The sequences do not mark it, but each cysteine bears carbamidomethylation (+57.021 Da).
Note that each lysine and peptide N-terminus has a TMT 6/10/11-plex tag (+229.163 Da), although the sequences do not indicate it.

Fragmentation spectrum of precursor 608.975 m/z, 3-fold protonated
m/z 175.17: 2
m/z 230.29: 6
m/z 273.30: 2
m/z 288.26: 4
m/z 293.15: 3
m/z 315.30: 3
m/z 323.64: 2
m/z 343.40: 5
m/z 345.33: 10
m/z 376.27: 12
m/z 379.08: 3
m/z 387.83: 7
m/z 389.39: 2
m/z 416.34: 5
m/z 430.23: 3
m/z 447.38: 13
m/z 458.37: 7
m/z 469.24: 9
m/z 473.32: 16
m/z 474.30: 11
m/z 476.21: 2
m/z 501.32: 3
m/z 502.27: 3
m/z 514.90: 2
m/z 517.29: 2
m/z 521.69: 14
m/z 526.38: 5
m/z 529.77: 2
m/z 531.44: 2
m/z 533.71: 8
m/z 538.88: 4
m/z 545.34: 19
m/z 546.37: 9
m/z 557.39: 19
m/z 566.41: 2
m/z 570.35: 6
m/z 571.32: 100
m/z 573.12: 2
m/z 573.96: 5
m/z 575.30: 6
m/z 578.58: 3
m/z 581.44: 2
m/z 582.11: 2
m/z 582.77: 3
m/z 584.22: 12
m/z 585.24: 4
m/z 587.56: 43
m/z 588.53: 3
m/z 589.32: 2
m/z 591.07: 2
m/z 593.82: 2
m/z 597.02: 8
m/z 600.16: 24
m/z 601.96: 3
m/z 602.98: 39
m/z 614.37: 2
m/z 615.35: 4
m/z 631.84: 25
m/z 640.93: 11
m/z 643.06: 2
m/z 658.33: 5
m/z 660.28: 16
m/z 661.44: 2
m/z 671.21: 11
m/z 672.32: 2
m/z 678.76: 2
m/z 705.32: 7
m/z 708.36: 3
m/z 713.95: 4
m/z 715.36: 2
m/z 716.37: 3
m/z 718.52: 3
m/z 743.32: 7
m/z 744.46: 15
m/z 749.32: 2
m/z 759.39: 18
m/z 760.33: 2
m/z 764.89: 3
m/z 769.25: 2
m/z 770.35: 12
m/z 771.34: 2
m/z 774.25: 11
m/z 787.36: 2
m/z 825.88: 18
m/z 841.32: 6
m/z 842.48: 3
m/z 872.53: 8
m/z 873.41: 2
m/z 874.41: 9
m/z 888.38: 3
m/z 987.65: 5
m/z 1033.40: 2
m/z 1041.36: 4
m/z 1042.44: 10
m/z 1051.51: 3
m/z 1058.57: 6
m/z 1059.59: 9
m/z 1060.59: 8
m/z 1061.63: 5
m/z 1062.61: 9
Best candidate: ACQGQYETIEQLR, confident, 99%
Calculated mass: 1823.9039 Da
Matched intensity: 39%
Bonds covered: 8 of 12
Protein match: TBC1 domain family member 10A (Tbc1d10a, P58802)
Position in protein: 323-335
Organism: Mus musculus
Precursor neutral mass: 1823.903 Da
Residues the ladder does not order: A1-Q5
Annotation: 175.17 = y1 +R; 288.26 = y2 +L; 416.34 = y3 +Q; 545.34 = y4 +E; 658.33 = y5 +I; 759.39 = y6 +T; 888.38 = y7 +E; 1051.51 = y8 +Y; 526.38 = y8++; 774.25 = b5; 469.24 = b6++ +Y; 533.71 = b7++ +E; 584.22 = b8++ +T; 640.93 = b9++ +I; 825.88 = b12++ +EQL; 571.32 = b3-H2O; 631.84 = b9-H2O++; 602.98 = parent-H2O+++; 546.37 = y4 M+1

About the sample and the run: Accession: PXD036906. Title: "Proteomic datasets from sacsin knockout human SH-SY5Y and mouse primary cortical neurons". Source organism: Mus musculus. Enzyme used for proteolysis: trypsin. Peptides were fragmented with CID. Low-resolution MS/MS; allow 0.5 m/z on fragment masses.